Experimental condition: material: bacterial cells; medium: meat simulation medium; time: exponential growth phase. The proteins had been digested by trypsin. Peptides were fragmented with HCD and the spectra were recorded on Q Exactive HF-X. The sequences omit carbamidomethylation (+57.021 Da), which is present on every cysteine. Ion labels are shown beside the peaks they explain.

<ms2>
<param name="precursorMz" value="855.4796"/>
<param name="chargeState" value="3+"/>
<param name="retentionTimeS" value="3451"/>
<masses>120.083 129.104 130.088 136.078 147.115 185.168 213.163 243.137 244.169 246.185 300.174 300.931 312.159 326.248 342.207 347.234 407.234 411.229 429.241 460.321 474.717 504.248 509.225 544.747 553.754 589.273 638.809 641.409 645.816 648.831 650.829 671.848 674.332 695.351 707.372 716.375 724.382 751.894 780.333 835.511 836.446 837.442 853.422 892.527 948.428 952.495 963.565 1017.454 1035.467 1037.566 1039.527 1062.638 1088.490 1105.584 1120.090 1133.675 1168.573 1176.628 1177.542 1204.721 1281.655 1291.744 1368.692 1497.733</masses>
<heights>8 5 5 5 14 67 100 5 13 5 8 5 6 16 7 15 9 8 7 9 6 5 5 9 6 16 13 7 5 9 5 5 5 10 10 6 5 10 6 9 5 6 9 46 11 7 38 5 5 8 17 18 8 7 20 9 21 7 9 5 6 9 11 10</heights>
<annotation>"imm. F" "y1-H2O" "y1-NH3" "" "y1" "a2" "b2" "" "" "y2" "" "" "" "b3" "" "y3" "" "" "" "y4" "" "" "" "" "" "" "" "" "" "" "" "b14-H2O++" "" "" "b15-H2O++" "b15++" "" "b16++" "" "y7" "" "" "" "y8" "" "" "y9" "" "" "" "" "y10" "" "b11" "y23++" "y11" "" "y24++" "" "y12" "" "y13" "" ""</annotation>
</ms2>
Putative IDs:
1. VIIPDSAHGTNPASAAVAGFEVITVK (90%)
Modifications: none | Formula: C115H186N30O36 | Monoisotopic mass: 2563.3646 Da | Explained intensity: 58% | Protein's organism: Brochothrix thermosphacta | Observed mass: 2563.417 Da | Stretches of unproven order: V1-I2, P4-N11, P12-A13, F20-V22
Likely interfering peptide: VIESLESVEMAEFVK (2+), giving b3 (342.207); b4 (429.241); y6 (724.382); y7 (853.422); y8 (952.495); y9 (1039.527); y10 (1168.573); y11 (1281.655); y12 (1368.692); y13 (1497.733)